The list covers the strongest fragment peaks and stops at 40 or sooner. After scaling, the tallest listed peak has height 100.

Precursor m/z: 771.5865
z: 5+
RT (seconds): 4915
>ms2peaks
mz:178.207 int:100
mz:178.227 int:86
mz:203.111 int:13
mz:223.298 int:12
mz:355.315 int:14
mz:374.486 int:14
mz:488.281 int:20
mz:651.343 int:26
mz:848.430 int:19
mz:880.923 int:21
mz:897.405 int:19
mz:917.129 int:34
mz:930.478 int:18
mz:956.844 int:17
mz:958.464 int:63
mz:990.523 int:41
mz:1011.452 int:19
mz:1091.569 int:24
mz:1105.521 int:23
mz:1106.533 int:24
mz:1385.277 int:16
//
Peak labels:
- 488.281: y4
- 651.343: y5 +Y
- 990.523: y8 +PEL
- 1091.569: y9 +T
- 917.129: y23 3+
- 958.464: b8
- 1105.521: b9 +F
- 1106.533: b9 M+1
Likeliest peptide: LRFPAEDEFPDLSAHNNHM(ox)AK(gg)VLTPELYAELR, 0.60; alternatively another sequence or form, 0.40

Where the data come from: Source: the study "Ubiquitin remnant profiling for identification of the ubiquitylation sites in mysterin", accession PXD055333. The biological source of the sample is Homo sapiens. Experimental condition: strain: HEK293T; material: cells; genotype: mysterin RING finger and RZ finger mutant (H4014N/H4509A) overexpression; extract: K-ε-GG ubiquitin remnant peptide enrichment. Proteolysis: trypsin. Fragmentation by HCD; spectra measured on Orbitrap Fusion Lumos.